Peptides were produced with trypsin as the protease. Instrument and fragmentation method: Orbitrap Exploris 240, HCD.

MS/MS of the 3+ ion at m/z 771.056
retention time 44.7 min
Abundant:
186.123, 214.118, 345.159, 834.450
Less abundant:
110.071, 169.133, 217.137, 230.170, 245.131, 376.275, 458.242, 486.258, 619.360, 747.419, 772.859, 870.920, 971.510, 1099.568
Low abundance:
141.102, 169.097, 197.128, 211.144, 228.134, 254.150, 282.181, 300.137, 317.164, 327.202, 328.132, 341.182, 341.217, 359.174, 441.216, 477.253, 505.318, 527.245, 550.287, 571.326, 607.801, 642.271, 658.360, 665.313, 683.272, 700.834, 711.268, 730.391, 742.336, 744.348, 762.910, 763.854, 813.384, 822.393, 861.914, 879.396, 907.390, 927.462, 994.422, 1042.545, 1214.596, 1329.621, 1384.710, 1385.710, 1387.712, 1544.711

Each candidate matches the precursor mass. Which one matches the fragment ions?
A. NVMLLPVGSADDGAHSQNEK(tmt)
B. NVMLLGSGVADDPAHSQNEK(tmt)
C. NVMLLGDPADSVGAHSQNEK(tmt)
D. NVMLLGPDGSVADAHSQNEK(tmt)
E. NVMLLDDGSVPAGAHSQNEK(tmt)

Candidate A. The b and y ion matches total 25 for A, 14 for B, 16 for C, 14 for D and 16 for E.

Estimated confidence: very strong
Ions assigned: 110.071 (imm. H), 169.133 (int. PV-28), 186.123 (a2), 197.128 (int. PV), 211.144 (int. LP), 214.118 (b2), 217.137 (int. ML-28), 230.170 (cleaved tag), 245.131 (int. ML), 254.150 (int. PVG), 317.164 (a3), 328.132 (b3-17), 341.182 (int. PVGS), 345.159 (b3), 376.275 (y1), 441.216 (b4-17), 458.242 (b4), 477.253 (y6-18^2), 486.258 (y6^2), 505.318 (y2), 527.245 (int. PVGSAD), 550.287 (y8^2), 571.326 (b5), 607.801 (y9^2), 619.360 (y3), 665.313 (y10^2), 700.834 (y11^2), 730.391 (y4-17), 744.348 (y12^2), 747.419 (y4), 763.854 (y13-18^2), 772.859 (y13^2), 813.384 (y14-18^2), 822.393 (y14^2), 834.450 (y5), 861.914 (y15-18^2), 870.920 (y15^2), 927.462 (y16^2), 971.510 (y6), 1042.545 (y7), 1099.568 (y8), 1214.596 (y9), 1329.621 (y10), 1544.711 (y13)